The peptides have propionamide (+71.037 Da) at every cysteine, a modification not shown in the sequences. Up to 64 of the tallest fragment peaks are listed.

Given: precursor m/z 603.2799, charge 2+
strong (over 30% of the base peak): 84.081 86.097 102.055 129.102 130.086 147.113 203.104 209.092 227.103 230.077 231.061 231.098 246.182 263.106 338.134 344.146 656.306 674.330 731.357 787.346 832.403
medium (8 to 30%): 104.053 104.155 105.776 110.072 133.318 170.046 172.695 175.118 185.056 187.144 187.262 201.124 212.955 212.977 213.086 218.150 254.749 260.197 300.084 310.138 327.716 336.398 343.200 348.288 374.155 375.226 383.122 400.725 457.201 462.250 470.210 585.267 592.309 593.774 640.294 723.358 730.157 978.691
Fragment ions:
y1 +K 147.113
y2 +V 246.182
y3 +E 375.226
y4 +S 462.250
y6 +PD 674.330
y7 +G 731.357
y8 +T 832.403
b3 +(ac)-TTE 374.155
y1-18 129.102
y1-17 130.086
b2-18 227.103
b4-18 457.201
imm K-17 84.081
imm E 102.055
Sequence: (ac)-TTETGPDSEVK (near certain, 99%)
PTMs: acetylation on the N-terminus
Chemical formula: C49H80N12O23
Calculated monoisotopic mass: 1204.5459 Da
Matched intensity: 39%
Cleavages seen: 7 of 10
Protein: Erythrocyte membrane protein band 4.1 like 1 (EPB41L1, A0A3Q1MGI4)
Position in protein: 2-12
Precursor neutral mass: 1204.545 Da
Residues whose order the peaks leave open: T1-E3, P6-D7

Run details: The origin of the sample is Bos taurus. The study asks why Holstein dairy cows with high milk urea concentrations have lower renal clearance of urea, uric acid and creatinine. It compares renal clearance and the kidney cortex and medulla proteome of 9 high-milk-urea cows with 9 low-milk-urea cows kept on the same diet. The sample: strain: German Holstein; material: kidney cortex and medulla; medium: total mixed ration, 15% crude protein. Digestion protease: trypsin. Note that the instrument was Q Exactive HF.